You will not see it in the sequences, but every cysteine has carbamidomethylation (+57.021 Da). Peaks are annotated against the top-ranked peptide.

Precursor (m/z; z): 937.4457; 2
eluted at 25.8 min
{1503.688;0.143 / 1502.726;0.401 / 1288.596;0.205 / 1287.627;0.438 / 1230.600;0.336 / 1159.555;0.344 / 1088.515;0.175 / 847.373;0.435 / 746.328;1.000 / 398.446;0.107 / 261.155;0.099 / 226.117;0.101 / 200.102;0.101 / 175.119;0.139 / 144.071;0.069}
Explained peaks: {"175.119": "y1", "746.328": "y6", "847.373": "y7", "1088.515": "y9", "1159.555": "y10", "1230.600": "y11", "1287.627": "y12", "1502.726": "y14", "226.117": "b3-H2O", "200.102": "int. AQ"}
Shortlist:
1. ATAQSQGAAQITPSEEER - 0.90
Modifications: none
Precursor error: -2.4 ppm
Matched intensity: 85%
Bond coverage: 8 of 17
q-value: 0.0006
Protein match: RRM domain-containing protein (PANT1444_LOCUS46, A0A7S0DUF5)
Residues whose order the peaks leave open: A1-Q4, S5-Q6, Q10-I11, P13-E17

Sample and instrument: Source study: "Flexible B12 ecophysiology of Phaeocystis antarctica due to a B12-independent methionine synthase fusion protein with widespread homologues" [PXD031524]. Derived from Phaeocystis antarctica. The digestion used trypsin. Tandem mass spectra were obtained on Q Exactive.